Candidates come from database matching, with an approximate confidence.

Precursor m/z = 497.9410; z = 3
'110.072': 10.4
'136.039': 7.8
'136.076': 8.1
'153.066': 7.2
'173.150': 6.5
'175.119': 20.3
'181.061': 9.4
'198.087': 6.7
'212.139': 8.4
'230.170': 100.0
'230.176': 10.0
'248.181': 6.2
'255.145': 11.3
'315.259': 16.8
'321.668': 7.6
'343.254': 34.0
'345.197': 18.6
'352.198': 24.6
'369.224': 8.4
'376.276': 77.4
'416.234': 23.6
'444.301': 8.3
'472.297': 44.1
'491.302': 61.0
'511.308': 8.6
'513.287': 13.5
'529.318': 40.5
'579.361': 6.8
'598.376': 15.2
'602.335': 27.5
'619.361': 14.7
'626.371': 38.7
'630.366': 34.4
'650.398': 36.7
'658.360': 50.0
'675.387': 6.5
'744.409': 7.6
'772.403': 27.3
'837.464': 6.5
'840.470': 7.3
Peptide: (tmt)-LEGENTQDK(tmt)
Confidence: secure
Runners-up: -
Theoretical neutral mass: 1490.7982 Da
Mass error: +2.0 ppm
Matched intensity: 66%
Taxon: Homo sapiens
Measured neutral mass: 1490.801 Da
Order not shown by the fragments: none
What each peak is:
376.276	y1
491.302	y2
619.361	y3
343.254	b1
472.297	b2
529.318	b3
658.360	b4
772.403	b5
602.335	y3-NH3
352.198	y4-NH3(2+)
511.308	b3-H2O
315.259	a1
444.301	a2
630.366	a4
744.409	a5
230.170	whole tag
Another precursor seems to contribute: (tmt)-DAPLPPR (2+, m/z 497.80): y1 175.119, y3 369.224, b2 416.234, b3 513.287, y5 579.361, b4 626.371, y6 650.398

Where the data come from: Sample from Homo sapiens. Sample conditions: run type: fraction series; material: cells; fraction: 2. Digestion protease: trypsin. Acquired on Q Exactive HF with HCD.